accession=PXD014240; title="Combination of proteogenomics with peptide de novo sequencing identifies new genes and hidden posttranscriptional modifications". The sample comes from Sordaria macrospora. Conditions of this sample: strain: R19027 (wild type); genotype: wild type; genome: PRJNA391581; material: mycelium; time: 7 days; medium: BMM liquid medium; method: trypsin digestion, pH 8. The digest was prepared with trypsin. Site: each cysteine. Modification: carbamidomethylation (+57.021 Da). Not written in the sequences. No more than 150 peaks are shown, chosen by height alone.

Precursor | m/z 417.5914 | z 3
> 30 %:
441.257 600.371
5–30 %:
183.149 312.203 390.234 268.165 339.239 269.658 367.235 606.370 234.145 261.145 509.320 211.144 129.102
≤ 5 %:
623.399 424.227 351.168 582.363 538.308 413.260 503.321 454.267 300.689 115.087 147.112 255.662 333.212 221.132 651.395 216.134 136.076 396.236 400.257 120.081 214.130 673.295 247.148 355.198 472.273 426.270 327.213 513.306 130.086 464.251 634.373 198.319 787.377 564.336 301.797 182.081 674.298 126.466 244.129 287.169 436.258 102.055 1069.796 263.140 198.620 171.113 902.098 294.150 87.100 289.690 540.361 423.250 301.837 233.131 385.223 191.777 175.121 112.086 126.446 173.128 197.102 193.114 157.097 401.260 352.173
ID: GRLNPIPIGVSK
Match confidence: 0.99
Chemical formula: C56H99N17O15 | Monoisotopic mass: 1249.7507 Da | Matched intensity: 79% | Bonds covered: 10 of 11 | Protein's organism: Sordaria macrospora | Precursor neutral mass: 1249.752 Da | Termini: one end was not made by the enzyme
Ions assigned:
- 147.11: y1
- 234.15: y2
- 333.21: y3
- 390.23: y4
- 503.32: y5
- 600.37: y6
- 300.69: y6++
- 214.13: b2
- 327.21: b3
- 441.26: b4
- 221.13: b4++
- 538.31: b5
- 269.66: b5++
- 651.40: b6
- 129.10: y1-H2O
- 130.09: y1-NH3
- 216.13: y2-H2O
- 582.36: y6-H2O
- 454.27: y9-NH3++
- 197.10: b2-NH3
- 423.25: b4-H2O
- 424.23: b4-NH3
- 261.15: b5-NH3++
- 634.37: b6-NH3
- 413.26: a4
- 623.40: a6
- 157.10: GV internal
- 171.11: IG internal
- 183.15: PI-CO internal
- 211.14: PI internal
- 244.13: GVS internal
- 268.17: PIG internal
- 367.24: PIGV internal
- 112.09: imm(R-NH3)